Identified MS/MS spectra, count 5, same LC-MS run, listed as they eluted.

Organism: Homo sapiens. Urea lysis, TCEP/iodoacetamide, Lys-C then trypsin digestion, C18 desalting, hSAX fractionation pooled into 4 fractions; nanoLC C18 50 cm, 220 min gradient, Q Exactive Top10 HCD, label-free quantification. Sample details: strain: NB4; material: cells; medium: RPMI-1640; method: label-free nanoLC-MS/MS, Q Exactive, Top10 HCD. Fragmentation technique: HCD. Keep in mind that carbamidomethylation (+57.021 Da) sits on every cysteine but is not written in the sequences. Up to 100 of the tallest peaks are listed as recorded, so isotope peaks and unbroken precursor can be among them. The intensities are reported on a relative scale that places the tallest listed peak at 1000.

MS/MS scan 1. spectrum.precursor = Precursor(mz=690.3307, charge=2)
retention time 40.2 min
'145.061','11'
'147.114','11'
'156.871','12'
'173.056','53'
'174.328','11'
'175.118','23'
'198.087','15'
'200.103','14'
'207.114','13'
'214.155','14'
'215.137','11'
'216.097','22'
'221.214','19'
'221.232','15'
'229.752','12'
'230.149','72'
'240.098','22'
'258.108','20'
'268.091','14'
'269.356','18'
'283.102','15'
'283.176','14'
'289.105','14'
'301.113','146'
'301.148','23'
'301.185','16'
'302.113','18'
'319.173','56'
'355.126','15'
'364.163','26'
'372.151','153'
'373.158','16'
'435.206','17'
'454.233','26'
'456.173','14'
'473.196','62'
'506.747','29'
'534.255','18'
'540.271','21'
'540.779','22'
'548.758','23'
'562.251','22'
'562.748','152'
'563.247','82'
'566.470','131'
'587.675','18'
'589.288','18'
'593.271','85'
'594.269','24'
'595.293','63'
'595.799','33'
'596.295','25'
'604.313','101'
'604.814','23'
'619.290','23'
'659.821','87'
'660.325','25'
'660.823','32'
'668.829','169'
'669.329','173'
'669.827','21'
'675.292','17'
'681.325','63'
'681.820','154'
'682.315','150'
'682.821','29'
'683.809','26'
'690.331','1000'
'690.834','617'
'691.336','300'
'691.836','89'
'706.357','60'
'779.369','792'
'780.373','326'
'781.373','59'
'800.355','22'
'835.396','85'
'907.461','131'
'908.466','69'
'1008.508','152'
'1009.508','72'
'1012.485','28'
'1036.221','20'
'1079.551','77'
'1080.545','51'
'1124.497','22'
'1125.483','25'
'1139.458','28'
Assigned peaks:
| m/z | ion |
|---|---|
| 175.118 | y1 |
| 319.173 | y3 |
| 595.293 | y5 |
| 779.369 | y7 |
| 907.461 | y8 |
| 454.233 | y8^2 |
| 1008.508 | y9 |
| 1079.551 | y10 |
| 540.271 | y10^2 |
| 604.313 | y11^2 |
| 173.056 | b1 |
| 301.113 | b2 |
| 372.151 | b3 |
| 473.196 | b4 |
| 283.102 | b2-H2O |
| 355.126 | b3-NH3 |
| 456.173 | b4-NH3 |
| 145.061 | a1 |
| 681.325 | precursor-H2O^2 |
| 681.820 | precursor-NH3^2 |
| 690.331 | precursor^2 |
| 200.103 | int QA |
| 230.149 | int TK |
| 283.176 | int ATK-H2O |
| 301.148 | int QAT |
| 301.185 | int ATK |
| 373.158 | b3+i |
| 596.295 | y5+i |
| 604.814 | y11^2+i |
| 690.834 | precursor^2+i |
| 691.336 | precursor^2+2i |
| 691.836 | precursor^2+3i |
| 780.373 | y7+i |
| 781.373 | y7+2i |
| 908.466 | y8+i |
| 1009.508 | y9+i |
Top candidate: (carb)-EQATKPSFESGR
Conf.: 99%
Not ruled out: none close
Mods: carbamylation on the N-terminus; Calculated monoisotopic mass: 1378.6477 Da; Precursor error: -0.6 ppm; Source protein: RNA-binding motif protein, X chromosome (RBMX, P38159); Order not fixed by the main ion series: P6-S7, F8-E9, S10-G11

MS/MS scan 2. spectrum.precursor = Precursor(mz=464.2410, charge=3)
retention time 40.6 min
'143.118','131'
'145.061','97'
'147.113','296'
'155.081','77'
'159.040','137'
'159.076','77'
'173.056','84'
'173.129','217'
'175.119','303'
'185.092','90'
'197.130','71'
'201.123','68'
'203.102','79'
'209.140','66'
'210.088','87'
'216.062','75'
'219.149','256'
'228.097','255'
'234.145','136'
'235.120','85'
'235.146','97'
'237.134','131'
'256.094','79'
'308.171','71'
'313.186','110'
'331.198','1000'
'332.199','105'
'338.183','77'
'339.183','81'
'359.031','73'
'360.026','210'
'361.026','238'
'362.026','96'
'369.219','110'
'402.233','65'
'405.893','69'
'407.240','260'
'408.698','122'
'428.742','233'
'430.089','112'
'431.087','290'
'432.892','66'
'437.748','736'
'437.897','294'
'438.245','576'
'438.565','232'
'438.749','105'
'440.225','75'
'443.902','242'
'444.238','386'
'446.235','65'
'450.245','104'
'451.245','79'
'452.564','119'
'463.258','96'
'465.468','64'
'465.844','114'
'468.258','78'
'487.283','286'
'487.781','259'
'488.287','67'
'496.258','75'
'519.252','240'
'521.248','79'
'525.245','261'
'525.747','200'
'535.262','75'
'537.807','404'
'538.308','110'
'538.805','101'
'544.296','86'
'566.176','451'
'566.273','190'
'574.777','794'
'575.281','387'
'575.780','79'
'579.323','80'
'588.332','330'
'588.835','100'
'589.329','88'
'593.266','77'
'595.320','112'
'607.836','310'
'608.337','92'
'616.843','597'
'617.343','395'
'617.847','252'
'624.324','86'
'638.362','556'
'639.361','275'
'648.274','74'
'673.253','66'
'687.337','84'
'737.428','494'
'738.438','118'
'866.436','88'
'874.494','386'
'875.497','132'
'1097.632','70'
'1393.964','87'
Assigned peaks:
| m/z | ion |
|---|---|
| 147.113 | y1 |
| 234.145 | y2 |
| 331.198 | y3 |
| 468.258 | y4 |
| 638.362 | y6 |
| 737.428 | y7 |
| 369.219 | y7^2 |
| 874.494 | y8 |
| 437.748 | y8^2 |
| 487.283 | y9^2 |
| 537.807 | y10^2 |
| 588.332 | y11^2 |
| 616.843 | y12^2 |
| 159.040 | b1 |
| 216.062 | b2 |
| 313.186 | y3-H2O |
| 450.245 | y4-H2O |
| 428.742 | y8-H2O^2 |
| 579.323 | y11-H2O^2 |
| 607.836 | y12-H2O^2 |
| 308.171 | int GIH |
| 338.183 | int TVH |
| 407.240 | int HVGI |
| 332.199 | y3+i |
| 487.781 | y9^2+i |
| 488.287 | y9^2+2i |
| 538.308 | y10^2+i |
| 538.805 | y10^2+2i |
| 588.835 | y11^2+i |
| 608.337 | y12-H2O^2+i |
| 617.343 | y12^2+i |
| 617.847 | y12^2+2i |
| 639.361 | y6+i |
| 875.497 | y8+i |
Top candidate: (carb)-N(deam)GTTVHVGIHPSK
Conf.: 99%
Not ruled out: none close
Mods: carbamylation on the N-terminus and deamidation on N1; Calculated monoisotopic mass: 1389.7001 Da; Precursor error: +0.8 ppm; Order not fixed by the main ion series: G8-I9

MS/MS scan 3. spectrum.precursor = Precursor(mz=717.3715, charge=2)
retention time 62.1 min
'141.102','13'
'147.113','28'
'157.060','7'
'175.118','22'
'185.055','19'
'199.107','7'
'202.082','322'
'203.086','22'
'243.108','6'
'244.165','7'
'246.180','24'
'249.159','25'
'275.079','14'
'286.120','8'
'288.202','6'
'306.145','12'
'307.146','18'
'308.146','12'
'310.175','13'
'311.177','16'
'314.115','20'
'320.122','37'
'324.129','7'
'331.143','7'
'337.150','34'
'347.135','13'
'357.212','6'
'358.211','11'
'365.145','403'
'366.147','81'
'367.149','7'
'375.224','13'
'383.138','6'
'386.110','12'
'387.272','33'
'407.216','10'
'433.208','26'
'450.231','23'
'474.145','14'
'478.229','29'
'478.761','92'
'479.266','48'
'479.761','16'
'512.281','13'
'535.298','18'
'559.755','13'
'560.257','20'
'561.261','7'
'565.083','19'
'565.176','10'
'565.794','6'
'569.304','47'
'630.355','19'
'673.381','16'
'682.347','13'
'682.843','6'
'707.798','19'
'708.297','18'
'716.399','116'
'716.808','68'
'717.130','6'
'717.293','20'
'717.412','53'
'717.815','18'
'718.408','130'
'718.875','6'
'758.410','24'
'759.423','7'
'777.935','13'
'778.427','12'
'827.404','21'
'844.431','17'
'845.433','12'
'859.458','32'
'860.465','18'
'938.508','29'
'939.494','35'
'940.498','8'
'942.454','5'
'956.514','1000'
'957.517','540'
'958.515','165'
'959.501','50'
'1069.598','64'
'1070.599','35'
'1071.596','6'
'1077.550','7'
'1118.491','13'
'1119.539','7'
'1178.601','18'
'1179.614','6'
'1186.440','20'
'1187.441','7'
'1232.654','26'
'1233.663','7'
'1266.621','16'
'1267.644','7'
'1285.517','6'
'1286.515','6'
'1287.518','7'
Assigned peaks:
| m/z | ion |
|---|---|
| 175.118 | y1 |
| 288.202 | y2 |
| 387.272 | y3 |
| 630.355 | y5 |
| 758.410 | y6 |
| 859.458 | y7 |
| 956.514 | y8 |
| 478.761 | y8^2 |
| 1069.598 | y9 |
| 535.298 | y9^2 |
| 1232.654 | y10 |
| 202.082 | b2 |
| 365.145 | b3 |
| 478.229 | b4 |
| 938.508 | y8-H2O |
| 939.494 | y8-NH3 |
| 185.055 | b2-NH3 |
| 347.135 | b3-H2O |
| 337.150 | a3 |
| 450.231 | a4 |
| 199.107 | int PT |
| 203.086 | b2+i |
| 366.147 | b3+i |
| 367.149 | b3+2i |
| 479.266 | y8^2+i |
| 860.465 | y7+i |
| 940.498 | y8-NH3+i |
| 957.517 | y8+i |
| 958.515 | y8+2i |
| 1070.599 | y9+i |
| 1071.596 | y9+2i |
| 1233.663 | y10+i |
Top candidate: SNYIPTQQDVLR
Conf.: 99%
Not ruled out: none close
Mods: none; Calculated monoisotopic mass: 1432.7310 Da; Precursor error: -1.8 ppm; Source protein: Guanine nucleotide-binding protein G(i) subunit alpha-3 (GNAI3, P08754); Order not fixed by the main ion series: S1-N2, Q8-D9

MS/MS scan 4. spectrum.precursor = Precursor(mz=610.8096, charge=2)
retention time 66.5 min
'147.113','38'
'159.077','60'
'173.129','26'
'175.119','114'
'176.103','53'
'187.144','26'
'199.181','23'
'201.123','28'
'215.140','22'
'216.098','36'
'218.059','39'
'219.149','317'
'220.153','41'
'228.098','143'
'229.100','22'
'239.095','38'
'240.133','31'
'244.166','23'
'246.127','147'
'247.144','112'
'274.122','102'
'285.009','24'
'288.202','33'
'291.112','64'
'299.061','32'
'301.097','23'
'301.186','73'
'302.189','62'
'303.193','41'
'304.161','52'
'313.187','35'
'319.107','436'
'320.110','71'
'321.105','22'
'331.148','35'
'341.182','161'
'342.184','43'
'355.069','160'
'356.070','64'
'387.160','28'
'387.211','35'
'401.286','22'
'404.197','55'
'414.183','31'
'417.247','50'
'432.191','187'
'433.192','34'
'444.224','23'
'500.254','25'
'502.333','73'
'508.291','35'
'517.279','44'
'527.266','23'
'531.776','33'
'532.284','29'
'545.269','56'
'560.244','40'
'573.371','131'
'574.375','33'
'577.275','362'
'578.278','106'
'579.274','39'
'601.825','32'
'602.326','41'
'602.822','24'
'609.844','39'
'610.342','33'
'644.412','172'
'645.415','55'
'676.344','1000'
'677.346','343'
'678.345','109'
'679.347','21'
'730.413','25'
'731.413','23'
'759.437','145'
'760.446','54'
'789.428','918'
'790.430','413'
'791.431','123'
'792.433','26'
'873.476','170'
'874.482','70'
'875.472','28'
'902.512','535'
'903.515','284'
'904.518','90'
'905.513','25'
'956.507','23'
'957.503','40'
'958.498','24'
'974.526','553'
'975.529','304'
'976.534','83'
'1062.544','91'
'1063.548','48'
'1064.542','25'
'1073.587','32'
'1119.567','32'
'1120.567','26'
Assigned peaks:
| m/z | ion |
|---|---|
| 175.119 | y1 |
| 304.161 | y2 |
| 417.247 | y3 |
| 577.275 | y4 |
| 676.344 | y5 |
| 789.428 | y6 |
| 902.512 | y7 |
| 1062.544 | y8 |
| 531.776 | y8^2 |
| 1119.567 | y9 |
| 159.077 | b2 |
| 319.107 | b3 |
| 432.191 | b4 |
| 560.244 | y4-NH3 |
| 301.097 | b3-H2O |
| 414.183 | b4-H2O |
| 527.266 | b5-H2O |
| 291.112 | a3 |
| 404.197 | a4 |
| 218.059 | int GC |
| 246.127 | int CL-CO |
| 274.122 | int CL |
| 444.224 | int GCLI |
| 320.110 | b3+i |
| 433.192 | b4+i |
| 578.278 | y4+i |
| 677.346 | y5+i |
| 678.345 | y5+2i |
| 679.347 | y5+3i |
| 790.430 | y6+i |
| 791.431 | y6+2i |
| 792.433 | y6+3i |
| 903.515 | y7+i |
| 904.518 | y7+2i |
| 905.513 | y7+3i |
| 1063.548 | y8+i |
| 1064.542 | y8+2i |
| 1120.567 | y9+i |
Top candidate: TGCLIVCIER
Conf.: 99%
Not ruled out: none close
Mods: only the fixed ones; Calculated monoisotopic mass: 1219.6053 Da; Precursor error: -0.5 ppm; Source protein: H/ACA ribonucleoprotein complex subunit DKC1 (DKC1, O60832); Order not fixed by the main ion series: none
Another precursor seems to contribute: FVTNDAATILR [z=2] - b2 247.144, y2 288.202, y3 401.286, y4 502.333, y5 573.371, y6 644.412, y7 759.437, y8 873.476, y9 974.526, y10 1073.587

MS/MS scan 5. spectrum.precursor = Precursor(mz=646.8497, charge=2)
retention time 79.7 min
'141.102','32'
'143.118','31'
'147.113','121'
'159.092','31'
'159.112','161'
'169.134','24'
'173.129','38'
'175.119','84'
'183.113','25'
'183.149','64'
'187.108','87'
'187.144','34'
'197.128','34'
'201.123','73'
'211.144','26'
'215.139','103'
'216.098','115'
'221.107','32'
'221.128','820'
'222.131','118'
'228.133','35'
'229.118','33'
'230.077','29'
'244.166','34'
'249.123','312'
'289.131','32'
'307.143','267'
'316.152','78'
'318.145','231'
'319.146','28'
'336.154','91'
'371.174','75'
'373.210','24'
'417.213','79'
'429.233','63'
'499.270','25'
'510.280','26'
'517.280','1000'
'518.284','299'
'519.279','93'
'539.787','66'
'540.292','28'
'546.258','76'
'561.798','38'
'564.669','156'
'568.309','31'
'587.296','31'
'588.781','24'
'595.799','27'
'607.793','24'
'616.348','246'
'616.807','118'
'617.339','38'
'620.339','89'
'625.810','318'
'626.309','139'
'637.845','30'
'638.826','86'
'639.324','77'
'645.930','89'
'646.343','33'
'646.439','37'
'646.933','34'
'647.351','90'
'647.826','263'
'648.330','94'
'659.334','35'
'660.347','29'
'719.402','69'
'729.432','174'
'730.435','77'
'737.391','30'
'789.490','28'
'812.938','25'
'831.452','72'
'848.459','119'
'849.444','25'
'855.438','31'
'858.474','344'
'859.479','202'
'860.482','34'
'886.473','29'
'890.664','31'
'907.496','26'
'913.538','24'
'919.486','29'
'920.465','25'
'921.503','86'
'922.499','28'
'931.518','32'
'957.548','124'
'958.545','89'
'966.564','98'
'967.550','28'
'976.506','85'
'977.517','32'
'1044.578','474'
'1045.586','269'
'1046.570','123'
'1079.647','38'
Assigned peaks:
| m/z | ion |
|---|---|
| 147.113 | y1 |
| 307.143 | y2 |
| 517.280 | y4 |
| 616.348 | y5 |
| 729.432 | y6 |
| 858.474 | y7 |
| 957.548 | y8 |
| 1044.578 | y9 |
| 249.123 | b2 |
| 336.154 | b3 |
| 289.131 | y2-H2O |
| 499.270 | y4-H2O |
| 318.145 | b3-H2O |
| 417.213 | b4-H2O |
| 546.258 | b5-H2O |
| 659.334 | b6-H2O |
| 221.128 | a2 |
| 637.845 | precursor-H2O^2 |
| 159.112 | int SV-CO |
| 169.134 | int VP-CO |
| 183.149 | int PI-CO |
| 187.108 | int SV |
| 197.128 | int VP |
| 201.123 | int VE-CO |
| 211.144 | int PI |
| 229.118 | int VE |
| 316.152 | int SVE |
| 371.174 | int PIC |
| 429.233 | int SVEI |
| 222.131 | a2+i |
| 319.146 | b3-H2O+i |
| 518.284 | y4+i |
| 730.435 | y6+i |
| 859.479 | y7+i |
| 860.482 | y7+2i |
| 958.545 | y8+i |
| 1045.586 | y9+i |
Top candidate: TFSVEIVPICK
Conf.: 99%
Not ruled out: none close
Mods: only the fixed ones; Calculated monoisotopic mass: 1291.6846 Da; Precursor error: +0.2 ppm; Source protein: 60S ribosomal export protein NMD3 (NMD3, Q96D46); Order not fixed by the main ion series: T1-F2, P8-I9